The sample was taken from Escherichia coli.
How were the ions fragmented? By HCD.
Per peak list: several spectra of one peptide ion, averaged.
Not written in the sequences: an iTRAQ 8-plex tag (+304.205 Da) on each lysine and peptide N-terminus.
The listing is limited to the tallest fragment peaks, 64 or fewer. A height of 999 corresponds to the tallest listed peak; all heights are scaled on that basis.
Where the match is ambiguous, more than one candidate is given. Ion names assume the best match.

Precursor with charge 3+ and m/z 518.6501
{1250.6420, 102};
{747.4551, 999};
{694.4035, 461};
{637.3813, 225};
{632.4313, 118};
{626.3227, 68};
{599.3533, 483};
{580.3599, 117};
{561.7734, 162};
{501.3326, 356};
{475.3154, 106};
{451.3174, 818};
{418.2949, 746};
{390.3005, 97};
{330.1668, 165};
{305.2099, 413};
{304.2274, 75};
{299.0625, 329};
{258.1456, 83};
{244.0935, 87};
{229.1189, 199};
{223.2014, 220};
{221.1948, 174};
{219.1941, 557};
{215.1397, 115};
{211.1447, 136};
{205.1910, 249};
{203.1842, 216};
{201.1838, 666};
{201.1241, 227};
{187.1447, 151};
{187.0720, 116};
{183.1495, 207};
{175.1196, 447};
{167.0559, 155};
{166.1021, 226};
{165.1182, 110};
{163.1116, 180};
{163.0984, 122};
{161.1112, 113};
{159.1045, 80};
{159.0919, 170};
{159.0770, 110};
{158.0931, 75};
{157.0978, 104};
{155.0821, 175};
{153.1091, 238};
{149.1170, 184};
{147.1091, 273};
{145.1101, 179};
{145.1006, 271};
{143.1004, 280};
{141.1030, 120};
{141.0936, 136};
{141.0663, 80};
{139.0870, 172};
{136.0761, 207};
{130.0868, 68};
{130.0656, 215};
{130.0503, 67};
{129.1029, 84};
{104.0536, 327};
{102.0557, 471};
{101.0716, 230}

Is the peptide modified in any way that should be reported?
No reportable modification.

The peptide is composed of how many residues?
9 amino acid residues.

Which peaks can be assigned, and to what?
451.3174 is y1 +K, 580.3599 is y2 +E, 637.3813 is y3 +G, 694.4035 is y4 +G, 418.2949 is b1 +L, 632.4313 is b3 +TL, 747.4551 is b4 +D, 501.3326 is b2-H2O, 390.3005 is a1, 244.0935 is int(GGE), 330.1668 is int(TLD), 102.0557 is Imm-E, 305.2099 is tag ion

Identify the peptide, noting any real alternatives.
LTLDLGGEK (high)

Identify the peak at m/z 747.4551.
m/z 747.4551 is identified as b4, representing the first 4 residues (LTLD), charge 1+.